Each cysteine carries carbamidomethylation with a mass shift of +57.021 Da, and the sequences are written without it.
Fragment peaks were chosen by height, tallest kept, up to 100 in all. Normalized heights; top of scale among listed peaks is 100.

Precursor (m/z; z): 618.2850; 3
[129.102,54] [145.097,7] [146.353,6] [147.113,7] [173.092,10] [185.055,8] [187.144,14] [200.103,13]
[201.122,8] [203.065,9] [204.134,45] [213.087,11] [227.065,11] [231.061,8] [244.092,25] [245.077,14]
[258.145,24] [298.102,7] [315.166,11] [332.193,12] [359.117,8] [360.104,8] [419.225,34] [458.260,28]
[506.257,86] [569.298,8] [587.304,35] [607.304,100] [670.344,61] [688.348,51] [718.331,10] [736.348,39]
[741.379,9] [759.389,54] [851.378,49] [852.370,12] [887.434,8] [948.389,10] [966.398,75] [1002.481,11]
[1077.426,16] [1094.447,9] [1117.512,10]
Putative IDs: {"KETVETAQDDETSSQGK": "almost certain"}
Mods: none | Elemental formula: C73H121N21O35 | Calculated mass: 1851.8334 Da | Intensity explained: 94% | Organism: Homo sapiens | Neutral mass: 1851.833 Da | Order not fixed by the main ion series: K1-E2, T3-V4
Identified fragments:
129.102: y1-18
145.097: TA-28 internal
147.113: y1
173.092: TA internal
200.103: AQ internal
201.122: TV internal
203.065: DD-28 internal
204.134: y2
227.065: DE-18 internal
231.061: DD internal
244.092: QD internal
245.077: DE internal
258.145: b2
315.166: y3-17
332.193: y3
359.117: QDD internal
360.104: DDE internal
419.225: y4
458.260: b4
506.257: y5
569.298: b5-18
587.304: b5
607.304: y6
670.344: b6-18
688.348: b6
718.331: y7-18
736.348: y7
741.379: b7-18
759.389: b7
851.378: y8
948.389: y9-18
966.398: y9
1002.481: b9
1077.426: y10-17
1094.447: y10
1117.512: b10

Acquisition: The material is from Homo sapiens. The digesting enzyme was trypsin. Instrument and fragmentation method: Q Exactive Plus, HCD.